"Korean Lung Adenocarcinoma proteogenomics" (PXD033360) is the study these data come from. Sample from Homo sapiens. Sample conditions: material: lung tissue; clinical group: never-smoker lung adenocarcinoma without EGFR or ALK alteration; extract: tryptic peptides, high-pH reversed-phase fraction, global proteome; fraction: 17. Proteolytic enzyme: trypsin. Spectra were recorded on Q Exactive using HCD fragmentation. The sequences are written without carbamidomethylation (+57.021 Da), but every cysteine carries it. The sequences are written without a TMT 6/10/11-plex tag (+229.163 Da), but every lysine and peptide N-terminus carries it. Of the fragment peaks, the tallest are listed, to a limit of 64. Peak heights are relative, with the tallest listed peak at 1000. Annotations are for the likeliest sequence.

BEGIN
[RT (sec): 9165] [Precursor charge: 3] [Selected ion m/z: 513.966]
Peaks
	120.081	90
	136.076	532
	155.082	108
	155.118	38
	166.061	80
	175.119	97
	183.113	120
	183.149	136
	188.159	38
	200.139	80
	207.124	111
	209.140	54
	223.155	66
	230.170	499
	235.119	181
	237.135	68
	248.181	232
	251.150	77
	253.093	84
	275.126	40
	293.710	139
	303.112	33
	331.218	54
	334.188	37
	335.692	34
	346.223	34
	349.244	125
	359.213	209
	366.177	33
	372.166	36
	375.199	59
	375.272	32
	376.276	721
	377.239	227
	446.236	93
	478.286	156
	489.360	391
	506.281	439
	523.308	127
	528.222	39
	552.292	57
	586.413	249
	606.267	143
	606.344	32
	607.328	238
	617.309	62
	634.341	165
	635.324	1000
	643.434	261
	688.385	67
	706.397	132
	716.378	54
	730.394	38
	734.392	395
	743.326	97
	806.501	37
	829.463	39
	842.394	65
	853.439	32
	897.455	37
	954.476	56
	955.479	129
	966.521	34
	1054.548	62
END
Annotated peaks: y1 +K = 376.28; y2 +I = 489.36; y3 +P = 586.41; y3 2+ = 293.71; y4 +G = 643.43; y5 +Y = 806.50; b1 +E = 359.21; b2 +F = 506.28; b3 +E = 635.32; b4 +V = 734.39; b5 +Y = 897.46; b6 +G = 954.48; b3-H2O = 617.31; b4-H2O = 716.38; a1 = 331.22; a2 = 478.29; a3 = 607.33; a4 = 706.40; internal-GP = 155.08; F immonium = 120.08; Y immonium = 136.08; cleaved tag = 230.17
Best match: EFEVYGPIK
Est. probability: 0.99
PTMs: only the fixed ones | Molecular formula: C68[13C]8H116N12[15N]2O19 | Bond coverage: 8 of 8 | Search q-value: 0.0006 | Source protein: U1 small nuclear ribonucleoprotein 70 kDa (SNRNP70, P08621) | Protein's organism: Homo sapiens | Precursor neutral mass: 1538.876 Da